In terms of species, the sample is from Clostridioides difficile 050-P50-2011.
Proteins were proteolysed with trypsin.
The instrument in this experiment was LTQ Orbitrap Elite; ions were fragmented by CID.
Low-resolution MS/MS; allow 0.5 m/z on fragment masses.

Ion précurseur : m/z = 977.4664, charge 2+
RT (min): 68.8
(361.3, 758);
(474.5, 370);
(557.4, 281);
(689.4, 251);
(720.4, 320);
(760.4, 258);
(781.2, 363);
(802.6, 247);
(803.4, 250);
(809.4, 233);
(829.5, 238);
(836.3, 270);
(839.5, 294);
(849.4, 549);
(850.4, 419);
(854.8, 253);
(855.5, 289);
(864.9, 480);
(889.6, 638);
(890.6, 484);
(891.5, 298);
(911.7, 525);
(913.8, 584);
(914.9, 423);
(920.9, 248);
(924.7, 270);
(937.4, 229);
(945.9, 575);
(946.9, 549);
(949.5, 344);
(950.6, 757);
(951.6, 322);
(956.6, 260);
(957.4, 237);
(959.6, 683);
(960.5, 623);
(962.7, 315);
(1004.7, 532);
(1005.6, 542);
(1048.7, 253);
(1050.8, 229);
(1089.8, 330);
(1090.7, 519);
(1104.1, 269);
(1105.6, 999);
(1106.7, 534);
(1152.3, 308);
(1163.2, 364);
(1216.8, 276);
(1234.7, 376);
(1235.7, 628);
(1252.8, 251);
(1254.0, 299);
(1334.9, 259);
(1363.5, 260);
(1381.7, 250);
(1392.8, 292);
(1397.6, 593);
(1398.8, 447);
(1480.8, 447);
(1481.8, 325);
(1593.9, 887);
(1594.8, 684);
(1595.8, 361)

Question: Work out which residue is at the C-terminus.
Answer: That is arginine (R).

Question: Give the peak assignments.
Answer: 361.3 -> y3 +SVR | 474.5 -> y4 +I | 802.6 -> y7 +NDV | 889.6 -> y8 +S | 1004.7 -> y9 +D | 1105.6 -> y10 +T | 1234.7 -> y11 +E | 1397.6 -> y12 +Y | 913.8 -> y15 2+ +WLE | 557.4 -> b5 | 720.4 -> b6 +Y | 849.4 -> b7 +E | 950.6 -> b8 +T | 1381.7 -> b12 | 1480.8 -> b13 +V | 1593.9 -> b14 +I | 1363.5 -> b12-H2O | 951.6 -> b8 isotope | 1106.7 -> y10 isotope | 1398.8 -> y12 isotope | 1481.8 -> b13 isotope | 1594.8 -> b14 isotope

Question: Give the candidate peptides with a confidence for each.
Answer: GAWLEYETDSNDVISVR
Probability: 0.99

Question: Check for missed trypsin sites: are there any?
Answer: It has none.

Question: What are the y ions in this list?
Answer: y3, y4, y7, y8, y9, y10, y11, y12 and y15.